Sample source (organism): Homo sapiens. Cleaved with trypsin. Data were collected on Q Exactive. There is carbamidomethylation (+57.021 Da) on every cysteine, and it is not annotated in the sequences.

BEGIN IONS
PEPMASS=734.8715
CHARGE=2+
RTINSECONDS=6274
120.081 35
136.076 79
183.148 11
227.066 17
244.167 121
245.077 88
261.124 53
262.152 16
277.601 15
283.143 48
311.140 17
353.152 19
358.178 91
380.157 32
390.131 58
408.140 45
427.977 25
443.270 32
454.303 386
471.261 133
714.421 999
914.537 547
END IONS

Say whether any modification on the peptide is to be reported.
Modifications to report: none.

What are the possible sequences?
EDYFSIPYPLPK (confidence 99%)

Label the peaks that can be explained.
* 244.17 = y2
* 454.30 = y4
* 714.42 = y6
* 914.54 = y8
* 245.08 = b2
* 408.14 = b3
* 227.07 = b2-H2O
* 390.13 = b3-H2O
* 261.12 = internal-PY
* 283.14 = internal-YF-CO
* 311.14 = internal-YF
* 358.18 = internal-PYP
* 471.26 = internal-IPYP
* 120.08 = imm. F
* 136.08 = imm. Y

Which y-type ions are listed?
y2, y4, y6 and y8.

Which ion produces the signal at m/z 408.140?
The annotation at m/z 408.140 is b3, which stands for the first 3 residues (EDY), charge 1+.